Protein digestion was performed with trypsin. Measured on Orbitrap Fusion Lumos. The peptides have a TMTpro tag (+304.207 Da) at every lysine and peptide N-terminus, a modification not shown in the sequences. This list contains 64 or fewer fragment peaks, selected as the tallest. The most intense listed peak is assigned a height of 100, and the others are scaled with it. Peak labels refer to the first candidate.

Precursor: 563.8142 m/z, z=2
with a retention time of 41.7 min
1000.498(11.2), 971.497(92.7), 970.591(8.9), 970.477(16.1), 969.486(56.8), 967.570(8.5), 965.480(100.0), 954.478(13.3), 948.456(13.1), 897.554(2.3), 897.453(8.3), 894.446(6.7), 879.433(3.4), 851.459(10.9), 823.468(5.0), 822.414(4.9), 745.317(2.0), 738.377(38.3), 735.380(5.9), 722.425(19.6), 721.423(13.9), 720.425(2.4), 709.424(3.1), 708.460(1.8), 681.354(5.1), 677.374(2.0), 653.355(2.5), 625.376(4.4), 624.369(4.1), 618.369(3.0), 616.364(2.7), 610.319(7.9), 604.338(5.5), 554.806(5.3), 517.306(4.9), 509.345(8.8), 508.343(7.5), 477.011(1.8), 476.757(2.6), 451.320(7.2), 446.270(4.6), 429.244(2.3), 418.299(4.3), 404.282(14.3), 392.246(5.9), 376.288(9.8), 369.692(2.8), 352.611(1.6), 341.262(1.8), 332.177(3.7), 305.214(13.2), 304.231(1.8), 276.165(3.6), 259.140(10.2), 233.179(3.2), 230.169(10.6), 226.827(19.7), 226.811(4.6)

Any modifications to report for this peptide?
No, none to report.

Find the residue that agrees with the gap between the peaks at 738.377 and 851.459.
Between the peaks lies a gap of 113.082, matching leucine or isoleucine (L/I), for which the residue mass is 113.084.

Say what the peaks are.
276.165: y2
446.270: y4
517.306: y5
604.338: y6
735.380: y7
392.246: b1
610.319: b3
681.354: b4
738.377: b5
851.459: b6
259.140: y2-NH3
429.244: y4-NH3
653.355: a4
823.468: a6
554.806: parent-H2O++
305.214: cleaved tag

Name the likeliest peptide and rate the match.
- SMSAGLTR, probability 99%

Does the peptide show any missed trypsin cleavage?
There are none.

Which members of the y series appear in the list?
y2, y4, y5, y6 and y7.